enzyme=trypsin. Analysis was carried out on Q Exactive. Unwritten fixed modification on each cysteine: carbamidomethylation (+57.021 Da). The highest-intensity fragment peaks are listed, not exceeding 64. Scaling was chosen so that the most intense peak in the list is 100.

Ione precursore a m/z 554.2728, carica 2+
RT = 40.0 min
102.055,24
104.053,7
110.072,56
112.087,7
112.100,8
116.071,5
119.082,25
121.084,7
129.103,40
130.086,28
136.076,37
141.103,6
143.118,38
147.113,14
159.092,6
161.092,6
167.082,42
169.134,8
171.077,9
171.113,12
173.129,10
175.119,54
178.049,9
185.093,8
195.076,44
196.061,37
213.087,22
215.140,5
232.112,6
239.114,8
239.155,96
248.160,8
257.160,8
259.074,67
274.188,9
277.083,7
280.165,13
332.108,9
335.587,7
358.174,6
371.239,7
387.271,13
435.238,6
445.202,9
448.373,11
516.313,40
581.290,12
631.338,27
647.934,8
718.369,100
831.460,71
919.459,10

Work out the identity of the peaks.
102.055 -> a1; 104.053 -> M immonium; 112.087 -> R-17 immonium; 175.119 -> y1; 213.087 -> b2-64; 257.160 -> y2-17; 259.074 -> b2-18; 274.188 -> y2; 277.083 -> b2; 332.108 -> int. SDE; 387.271 -> y3; 516.313 -> y4; 631.338 -> y5; 718.369 -> y6; 831.460 -> y7

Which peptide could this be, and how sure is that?
1. EM(ox)ISDELVR 99%

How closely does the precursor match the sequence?
The mass error is +3.0 ppm, as the calculated m/z is 554.2712.

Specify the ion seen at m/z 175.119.
At m/z 175.119: y1, corresponding to the last residue (R), charge 1+.